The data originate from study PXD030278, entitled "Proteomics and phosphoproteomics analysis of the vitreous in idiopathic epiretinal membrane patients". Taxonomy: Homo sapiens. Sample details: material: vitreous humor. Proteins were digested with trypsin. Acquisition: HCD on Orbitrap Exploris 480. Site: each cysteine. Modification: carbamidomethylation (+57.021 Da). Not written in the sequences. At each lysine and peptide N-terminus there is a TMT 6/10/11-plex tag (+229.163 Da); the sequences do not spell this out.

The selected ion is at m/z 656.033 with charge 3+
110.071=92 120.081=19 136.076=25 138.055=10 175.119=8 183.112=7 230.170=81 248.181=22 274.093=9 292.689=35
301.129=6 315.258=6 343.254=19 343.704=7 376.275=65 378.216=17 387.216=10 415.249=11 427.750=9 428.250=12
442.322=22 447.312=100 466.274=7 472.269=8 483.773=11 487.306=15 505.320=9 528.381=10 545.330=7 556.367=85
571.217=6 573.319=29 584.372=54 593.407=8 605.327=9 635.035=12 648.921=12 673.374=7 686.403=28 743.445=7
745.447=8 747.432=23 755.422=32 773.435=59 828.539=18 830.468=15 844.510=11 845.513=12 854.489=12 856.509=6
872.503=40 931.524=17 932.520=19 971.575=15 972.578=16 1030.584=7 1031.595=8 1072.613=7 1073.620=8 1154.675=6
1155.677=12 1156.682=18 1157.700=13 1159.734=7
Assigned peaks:
ion	m/z
Imm-H	110.071
Imm-Y	136.076
whole tag	230.170
y3^2	292.689
internal YH	301.129
y1	376.275
b2	415.249
y2	447.312
b3	472.269
b4	573.319
y3	584.372
b5	686.403
y4	747.432
b6-H2O	755.422
b6	773.435
y5-CH4SO	830.468
a7	844.510
a7 13C	845.513
b7-H2O	854.489
b7	872.503
y6-CH4SO	931.524
y6-CH4SO 13C	932.520
b8	971.575
b8 13C	972.578
y7-CH4SO	1030.584
y7-CH4SO 13C	1031.595
b9	1072.613
b9 13C	1073.620
Shortlist:
1. GQGTLSVVTM(+15.99)YHAK: 0.99
Elemental formula: C81[13C]8H146N20[15N]2O25S | Calculated mass: 1965.0759 Da | Backbone bonds with an ion: 12 of 13 | Neutral mass: 1965.077 Da